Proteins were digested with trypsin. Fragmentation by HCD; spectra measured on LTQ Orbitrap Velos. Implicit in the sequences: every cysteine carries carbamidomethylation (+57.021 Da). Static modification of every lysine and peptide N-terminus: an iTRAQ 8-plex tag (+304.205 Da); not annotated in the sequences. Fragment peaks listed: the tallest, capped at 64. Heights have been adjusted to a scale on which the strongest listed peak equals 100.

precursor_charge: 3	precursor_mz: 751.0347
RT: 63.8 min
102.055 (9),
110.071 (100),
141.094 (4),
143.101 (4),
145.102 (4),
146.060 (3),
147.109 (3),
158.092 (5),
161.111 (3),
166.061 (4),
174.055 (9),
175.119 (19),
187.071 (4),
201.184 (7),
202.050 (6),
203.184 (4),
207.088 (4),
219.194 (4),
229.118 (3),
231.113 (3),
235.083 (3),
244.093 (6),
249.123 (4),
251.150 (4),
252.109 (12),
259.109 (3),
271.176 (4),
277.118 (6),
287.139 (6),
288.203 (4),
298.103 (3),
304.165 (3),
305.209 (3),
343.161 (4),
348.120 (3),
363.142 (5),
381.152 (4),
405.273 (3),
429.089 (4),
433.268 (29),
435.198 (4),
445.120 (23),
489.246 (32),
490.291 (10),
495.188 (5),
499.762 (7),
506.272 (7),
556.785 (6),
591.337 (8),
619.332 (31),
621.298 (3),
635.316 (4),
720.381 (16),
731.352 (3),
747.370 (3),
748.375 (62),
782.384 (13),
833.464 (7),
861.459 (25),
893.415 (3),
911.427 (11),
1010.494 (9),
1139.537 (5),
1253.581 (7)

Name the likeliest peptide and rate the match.
QGEEIHNEVEFEW[Dioxidation]LR - 90%

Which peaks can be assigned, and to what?
E immonium (102.055), H immonium (110.071), y1-NH3 (158.092), y1 (175.119), GE internal (187.071), EV internal (229.118), NE internal (244.093), EF-CO internal (249.123), IH internal (251.150), HN internal (252.109), EF-H2O internal (259.109), y2-NH3 (271.176), EF internal (277.118), y2 (288.203), whole tag (305.209), NEV internal (343.161), EW[Dioxidation] internal (348.120), HNE-H2O internal (363.142), HNE internal (381.152), a1 (405.273), b1 (433.268), y3-NH3 (489.246), b2 (490.291), FEW[Dioxidation] internal (495.188), b6^2+ (499.762), y3 (506.272), b7^2+ (556.785), a3 (591.337), b3 (619.332), y4 (635.316), a4 (720.381), b4-NH3 (731.352), b4 (748.375), y5 (782.384), a5 (833.464), b5 (861.459), y6-H2O (893.415), y6 (911.427), y7 (1010.494), y8 (1139.537), y9 (1253.581)

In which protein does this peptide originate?
Alpha-ketoglutarate-dependent dioxygenase FTO (Fto, Q2A121, Rattus norvegicus), residues 363 to 377.

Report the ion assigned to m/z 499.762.
The annotation at m/z 499.762 is b6^2+, which stands for the first 6 residues (QGEEIH), charge 2+.

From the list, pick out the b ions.
b1, b2, b3, b4, b5, b6 and b7.

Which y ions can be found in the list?
y1, y2, y3, y4, y5, y6, y7, y8 and y9.